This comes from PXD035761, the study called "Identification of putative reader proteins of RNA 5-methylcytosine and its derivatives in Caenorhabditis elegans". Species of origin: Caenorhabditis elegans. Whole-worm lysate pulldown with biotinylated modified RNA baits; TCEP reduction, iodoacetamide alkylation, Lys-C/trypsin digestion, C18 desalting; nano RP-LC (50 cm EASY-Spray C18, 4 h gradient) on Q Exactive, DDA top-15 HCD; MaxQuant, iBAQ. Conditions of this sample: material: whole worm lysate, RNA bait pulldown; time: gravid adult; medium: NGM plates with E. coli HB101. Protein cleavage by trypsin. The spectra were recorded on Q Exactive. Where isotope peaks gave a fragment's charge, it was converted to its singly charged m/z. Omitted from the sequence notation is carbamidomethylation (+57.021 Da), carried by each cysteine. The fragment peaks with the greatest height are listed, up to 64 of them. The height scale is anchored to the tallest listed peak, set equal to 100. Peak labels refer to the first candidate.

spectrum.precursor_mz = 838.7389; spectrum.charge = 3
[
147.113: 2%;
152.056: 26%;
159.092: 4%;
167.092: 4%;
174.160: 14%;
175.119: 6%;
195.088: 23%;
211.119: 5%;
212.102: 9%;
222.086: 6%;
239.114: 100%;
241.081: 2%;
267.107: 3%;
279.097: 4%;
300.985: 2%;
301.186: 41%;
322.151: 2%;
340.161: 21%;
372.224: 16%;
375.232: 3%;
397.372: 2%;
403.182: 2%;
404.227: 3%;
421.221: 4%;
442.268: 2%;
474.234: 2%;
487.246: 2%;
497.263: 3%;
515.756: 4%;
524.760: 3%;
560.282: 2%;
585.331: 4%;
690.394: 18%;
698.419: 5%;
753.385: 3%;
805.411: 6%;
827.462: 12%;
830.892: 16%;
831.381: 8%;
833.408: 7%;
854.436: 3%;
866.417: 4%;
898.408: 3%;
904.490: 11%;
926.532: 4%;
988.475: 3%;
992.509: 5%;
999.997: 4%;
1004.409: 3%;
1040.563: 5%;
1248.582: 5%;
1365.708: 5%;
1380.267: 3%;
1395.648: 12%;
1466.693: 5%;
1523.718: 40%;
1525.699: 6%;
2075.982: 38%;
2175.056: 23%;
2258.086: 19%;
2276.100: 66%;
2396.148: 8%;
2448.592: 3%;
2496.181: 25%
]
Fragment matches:
167.092  int. HG-CO
175.119  y1
195.088  int. HG
211.119  a2
239.114  b2
322.151  b3-H2O
340.161  b3
375.232  y3
421.221  b4-H2O
487.246  b10-H2O^2
515.756  b11-H2O^2
524.760  b11^2
560.282  b12^2
690.394  y6
805.411  y7
830.892  y15^2
854.436  b9
866.417  y16^2
904.490  y8
1248.582  y11
1395.648  y12
1466.693  y13
1523.718  y14
2075.982  y20
2175.056  y21
2258.086  y22-H2O
2276.100  y22
2396.148  y23-NH3
Potential peptides:
#1 THTVTSGVAHGAFDNDVDALMSLR | 99%
Theoretical neutral mass: 2513.1969 Da | Explained intensity: 64% | Precursor neutral mass: 2513.195 Da | Order not shown by the fragments: T1-H2, T5-V8, D14-D16, A19-M21, S22-L23